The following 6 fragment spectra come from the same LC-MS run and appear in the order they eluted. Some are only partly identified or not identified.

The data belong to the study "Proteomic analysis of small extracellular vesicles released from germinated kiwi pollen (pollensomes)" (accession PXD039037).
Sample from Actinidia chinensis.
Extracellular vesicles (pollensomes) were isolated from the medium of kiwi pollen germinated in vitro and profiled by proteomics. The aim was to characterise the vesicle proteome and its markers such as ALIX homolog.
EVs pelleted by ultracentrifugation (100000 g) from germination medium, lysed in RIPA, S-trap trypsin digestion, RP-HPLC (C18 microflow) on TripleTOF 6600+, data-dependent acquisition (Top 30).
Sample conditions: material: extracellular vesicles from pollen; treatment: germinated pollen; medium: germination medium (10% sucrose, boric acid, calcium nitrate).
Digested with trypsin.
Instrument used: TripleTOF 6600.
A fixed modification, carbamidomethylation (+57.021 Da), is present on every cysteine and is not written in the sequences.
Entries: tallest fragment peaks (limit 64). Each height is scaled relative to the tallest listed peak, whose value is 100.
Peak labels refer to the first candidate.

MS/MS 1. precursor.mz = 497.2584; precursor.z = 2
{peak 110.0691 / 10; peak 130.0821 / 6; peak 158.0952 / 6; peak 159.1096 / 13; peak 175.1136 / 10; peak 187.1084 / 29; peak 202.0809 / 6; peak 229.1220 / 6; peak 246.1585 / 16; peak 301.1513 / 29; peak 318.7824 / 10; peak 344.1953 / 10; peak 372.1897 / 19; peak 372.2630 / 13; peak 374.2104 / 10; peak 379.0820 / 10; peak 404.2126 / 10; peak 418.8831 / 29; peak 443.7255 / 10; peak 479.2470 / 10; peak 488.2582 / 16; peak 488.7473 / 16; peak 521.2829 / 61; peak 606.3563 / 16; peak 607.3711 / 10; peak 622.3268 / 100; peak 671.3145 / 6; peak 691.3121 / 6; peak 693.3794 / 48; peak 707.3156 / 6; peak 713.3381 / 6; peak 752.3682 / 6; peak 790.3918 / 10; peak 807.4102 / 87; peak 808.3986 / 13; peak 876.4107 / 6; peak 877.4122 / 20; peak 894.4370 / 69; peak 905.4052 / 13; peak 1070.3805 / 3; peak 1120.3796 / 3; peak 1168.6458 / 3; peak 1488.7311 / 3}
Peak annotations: 246.1585 (y2 +AR), 374.2104 (y3 +Q), 521.2829 (y4 +F), 622.3268 (y5 +T), 693.3794 (y6 +A), 807.4102 (y7 +N), 404.2126 (y7++), 894.4370 (y8 +S), 187.1084 (b2 +VS), 301.1513 (b3 +N), 372.1897 (b4 +A), 158.0952 (y1-NH3), 790.3918 (y7-NH3), 877.4122 (y8-NH3), 344.1953 (a4), 488.2582 (parent-H2O++), 488.7473 (parent-NH3++), 202.0809 (internal SN)
Peptide candidates: {"VSNATFQAR": "99%"}
Error: -1.7 ppm
Share of listed intensity explained: 71%
Bond coverage: 7 of 8
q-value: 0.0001
Precursor neutral mass: 992.502 Da

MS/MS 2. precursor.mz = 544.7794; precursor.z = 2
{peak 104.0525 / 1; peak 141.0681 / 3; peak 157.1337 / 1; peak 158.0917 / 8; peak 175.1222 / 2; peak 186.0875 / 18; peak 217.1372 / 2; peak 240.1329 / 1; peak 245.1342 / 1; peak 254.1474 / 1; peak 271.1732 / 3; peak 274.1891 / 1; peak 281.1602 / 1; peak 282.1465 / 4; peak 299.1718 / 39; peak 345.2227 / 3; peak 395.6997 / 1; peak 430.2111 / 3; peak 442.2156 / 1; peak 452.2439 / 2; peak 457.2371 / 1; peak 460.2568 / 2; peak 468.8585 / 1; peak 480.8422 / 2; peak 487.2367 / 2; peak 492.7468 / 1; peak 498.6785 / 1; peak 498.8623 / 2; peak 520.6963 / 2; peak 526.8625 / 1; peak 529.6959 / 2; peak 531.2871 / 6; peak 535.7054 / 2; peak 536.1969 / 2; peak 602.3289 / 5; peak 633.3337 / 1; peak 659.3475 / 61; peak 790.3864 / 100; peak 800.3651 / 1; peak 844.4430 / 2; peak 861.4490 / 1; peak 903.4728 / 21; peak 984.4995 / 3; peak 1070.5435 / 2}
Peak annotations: 175.1222 (y1 +R), 274.1891 (y2 +V), 345.2227 (y3 +A), 460.2568 (y4 +D), 531.2871 (y5 +A), 602.3289 (y6 +A), 659.3475 (y7 +G), 790.3864 (y8 +M), 395.6997 (y8++), 903.4728 (y9 +I), 452.2439 (y9++), 186.0875 (b2 +NA), 299.1718 (b3 +I), 430.2111 (b4 +M), 487.2367 (b5 +G), 281.1602 (b3-H2O), 282.1465 (b3-NH3), 158.0917 (a2), 271.1732 (a3), 217.1372 (internal IM-CO), 245.1342 (internal IM), 104.0525 (Imm-M)
Peptide candidates: {"NAIMGAADAVR": "99%"}
Error: -0.2 ppm
Share of listed intensity explained: 89%
Bond coverage: 9 of 10
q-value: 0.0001
Precursor neutral mass: 1087.544 Da

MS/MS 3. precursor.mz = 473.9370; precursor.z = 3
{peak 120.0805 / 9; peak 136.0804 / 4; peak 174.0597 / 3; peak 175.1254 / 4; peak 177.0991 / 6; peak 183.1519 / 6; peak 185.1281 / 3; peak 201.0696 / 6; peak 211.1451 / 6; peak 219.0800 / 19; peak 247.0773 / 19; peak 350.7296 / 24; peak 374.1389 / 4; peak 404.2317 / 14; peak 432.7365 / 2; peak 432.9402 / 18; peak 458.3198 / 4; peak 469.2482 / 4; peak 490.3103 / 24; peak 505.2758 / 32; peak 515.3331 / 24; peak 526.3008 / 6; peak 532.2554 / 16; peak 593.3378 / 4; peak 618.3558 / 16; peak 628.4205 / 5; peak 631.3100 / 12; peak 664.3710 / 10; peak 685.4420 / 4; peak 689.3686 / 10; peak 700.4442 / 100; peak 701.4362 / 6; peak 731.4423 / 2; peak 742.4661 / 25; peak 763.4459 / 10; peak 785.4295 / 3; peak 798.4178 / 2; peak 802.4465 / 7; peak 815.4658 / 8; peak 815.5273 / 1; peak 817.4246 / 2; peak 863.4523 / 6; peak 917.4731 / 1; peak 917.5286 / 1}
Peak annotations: 404.2317 (y4), 505.2758 (y5 +T), 618.3558 (y6 +L), 731.4423 (y7 +L), 526.3008 (b5), 689.3686 (b6 +Y), 802.4465 (b7 +L), 785.4295 (b7-NH3)
Peptide candidates: {"VNQAIYLLTTGAR": "65%", "VNQAIYLITTGAR": "25%"}
Mass alone cannot separate the I and L versions.
Precursor neutral mass: 1418.789 Da

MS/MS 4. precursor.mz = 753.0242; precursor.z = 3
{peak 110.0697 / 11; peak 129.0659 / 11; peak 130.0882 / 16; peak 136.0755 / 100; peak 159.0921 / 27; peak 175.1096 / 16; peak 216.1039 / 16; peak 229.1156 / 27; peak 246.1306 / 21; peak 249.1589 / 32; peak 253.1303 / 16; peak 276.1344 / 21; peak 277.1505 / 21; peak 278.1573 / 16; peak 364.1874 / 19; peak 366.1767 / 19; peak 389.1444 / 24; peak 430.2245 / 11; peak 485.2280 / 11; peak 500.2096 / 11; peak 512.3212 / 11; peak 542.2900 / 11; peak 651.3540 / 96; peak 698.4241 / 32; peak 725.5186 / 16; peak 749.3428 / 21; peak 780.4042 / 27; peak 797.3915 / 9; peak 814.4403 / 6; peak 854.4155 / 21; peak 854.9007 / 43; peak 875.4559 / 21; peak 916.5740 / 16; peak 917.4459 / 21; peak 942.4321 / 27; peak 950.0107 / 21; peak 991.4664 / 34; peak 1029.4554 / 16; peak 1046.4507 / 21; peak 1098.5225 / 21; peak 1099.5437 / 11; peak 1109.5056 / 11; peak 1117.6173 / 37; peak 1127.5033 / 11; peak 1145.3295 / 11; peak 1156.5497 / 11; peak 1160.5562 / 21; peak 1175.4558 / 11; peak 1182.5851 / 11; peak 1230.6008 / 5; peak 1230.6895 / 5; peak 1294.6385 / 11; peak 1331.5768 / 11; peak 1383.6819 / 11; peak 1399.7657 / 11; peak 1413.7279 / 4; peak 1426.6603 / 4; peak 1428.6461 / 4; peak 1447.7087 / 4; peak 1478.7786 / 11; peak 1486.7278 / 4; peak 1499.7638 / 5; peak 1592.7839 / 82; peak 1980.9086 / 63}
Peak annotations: 651.3540 (y5), 780.4042 (y6 +E), 917.4459 (y7 +H), 1294.6385 (y10 +TYI), 1592.7839 (y13 +PNS), 854.4155 (y14++ +D), 1980.9086 (y16 +SW), 277.1505 (b2 +LY), 364.1874 (b3 +S), 130.0882 (y1-NH3), 1046.4507 (b9-H2O), 249.1589 (a2), 389.1444 (internal SWD), 110.0697 (Imm-H), 136.0755 (Imm-Y), 159.0921 (Imm-W)
Peptide candidates: {"LYSWDPNSTYIHEPPYFK": "90%"}
Error: -0.9 ppm
Share of listed intensity explained: 45%
Bond coverage: 8 of 17
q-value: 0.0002
Precursor neutral mass: 2256.051 Da

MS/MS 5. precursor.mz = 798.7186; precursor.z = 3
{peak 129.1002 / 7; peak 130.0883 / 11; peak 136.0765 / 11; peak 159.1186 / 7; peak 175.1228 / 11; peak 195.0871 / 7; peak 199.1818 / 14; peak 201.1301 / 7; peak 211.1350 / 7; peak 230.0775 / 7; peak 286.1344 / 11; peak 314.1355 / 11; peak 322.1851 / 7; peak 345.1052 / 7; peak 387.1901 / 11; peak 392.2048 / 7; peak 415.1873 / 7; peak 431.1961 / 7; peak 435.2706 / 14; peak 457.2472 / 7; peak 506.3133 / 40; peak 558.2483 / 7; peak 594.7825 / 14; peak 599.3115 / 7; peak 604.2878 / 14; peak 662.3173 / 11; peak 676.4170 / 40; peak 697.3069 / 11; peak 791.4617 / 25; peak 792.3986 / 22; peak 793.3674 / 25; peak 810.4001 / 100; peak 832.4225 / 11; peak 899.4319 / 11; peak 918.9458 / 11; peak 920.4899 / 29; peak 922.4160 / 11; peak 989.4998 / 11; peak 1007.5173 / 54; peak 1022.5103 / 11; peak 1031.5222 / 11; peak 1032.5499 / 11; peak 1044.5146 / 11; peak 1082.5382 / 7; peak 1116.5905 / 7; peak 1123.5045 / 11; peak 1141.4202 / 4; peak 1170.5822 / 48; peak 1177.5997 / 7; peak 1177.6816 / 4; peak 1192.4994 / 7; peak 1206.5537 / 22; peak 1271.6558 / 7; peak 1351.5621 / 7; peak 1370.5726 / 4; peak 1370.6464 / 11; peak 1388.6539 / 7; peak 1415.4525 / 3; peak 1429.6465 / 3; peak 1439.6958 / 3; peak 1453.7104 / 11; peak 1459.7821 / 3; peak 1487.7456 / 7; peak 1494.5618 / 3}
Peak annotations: 322.1851 (y2 +FR), 435.2706 (y3 +L), 506.3133 (y4 +A), 676.4170 (y6 +GL), 920.4899 (y8 +ED), 1007.5173 (y9 +S), 1170.5822 (y10 +Y), 697.3069 (b6), 810.4001 (b7 +L), 1123.5045 (b10 +PDT), 989.4998 (y9-H2O), 792.3986 (b7-H2O), 1206.5537 (b11-H2O), 793.3674 (b14-H2O++), 314.1355 (internal PDT), 136.0765 (Imm-Y)
Peptide candidates: {"HITESELPDTTYSEDGLALFR": "99%"}
Error: -2.0 ppm
Share of listed intensity explained: 53%
Bond coverage: 10 of 20
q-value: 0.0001
Precursor neutral mass: 2393.134 Da

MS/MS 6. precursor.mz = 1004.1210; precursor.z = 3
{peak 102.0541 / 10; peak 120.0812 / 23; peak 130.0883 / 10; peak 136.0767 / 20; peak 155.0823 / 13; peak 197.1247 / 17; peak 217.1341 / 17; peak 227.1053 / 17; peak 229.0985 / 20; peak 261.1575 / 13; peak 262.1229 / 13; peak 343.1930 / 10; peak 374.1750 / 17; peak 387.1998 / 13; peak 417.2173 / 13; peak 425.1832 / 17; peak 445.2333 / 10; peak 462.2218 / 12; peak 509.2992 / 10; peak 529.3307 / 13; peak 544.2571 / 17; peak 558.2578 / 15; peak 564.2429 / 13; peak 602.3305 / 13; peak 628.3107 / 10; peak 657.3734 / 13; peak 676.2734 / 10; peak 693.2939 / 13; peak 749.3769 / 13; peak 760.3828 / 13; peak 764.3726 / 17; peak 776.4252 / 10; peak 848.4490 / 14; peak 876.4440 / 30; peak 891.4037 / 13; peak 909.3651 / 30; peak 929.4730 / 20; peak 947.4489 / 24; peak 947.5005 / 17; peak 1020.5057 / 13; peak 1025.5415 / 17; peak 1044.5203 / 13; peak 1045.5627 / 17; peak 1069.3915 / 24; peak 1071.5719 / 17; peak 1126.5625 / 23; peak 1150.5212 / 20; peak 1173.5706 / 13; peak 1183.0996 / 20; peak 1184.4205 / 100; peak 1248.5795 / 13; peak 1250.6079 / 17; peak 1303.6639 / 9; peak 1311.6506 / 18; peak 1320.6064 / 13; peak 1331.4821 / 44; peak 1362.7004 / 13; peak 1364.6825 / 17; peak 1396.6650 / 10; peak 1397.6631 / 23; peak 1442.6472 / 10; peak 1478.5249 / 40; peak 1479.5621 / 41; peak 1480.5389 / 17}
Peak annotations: 564.2429 (y4), 693.2939 (y5 +E), 909.3651 (y7 +SE), 1069.3915 (y8 +C), 1184.4205 (y9 +D), 1331.4821 (y10 +F), 876.4440 (b9), 947.5005 (b10 +A), 1044.5203 (b11 +P), 1173.5706 (b12 +E), 676.2734 (y5-NH3), 929.4730 (b10-H2O), 848.4490 (a9), 102.0541 (Imm-E), 120.0812 (Imm-F)
Peptide candidates: {"AAFESVTGIAPEFVLFFDCSEEEMER": "90%"}
Error: -0.0 ppm
Share of listed intensity explained: 32%
Bond coverage: 10 of 25
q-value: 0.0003
Precursor neutral mass: 3009.341 Da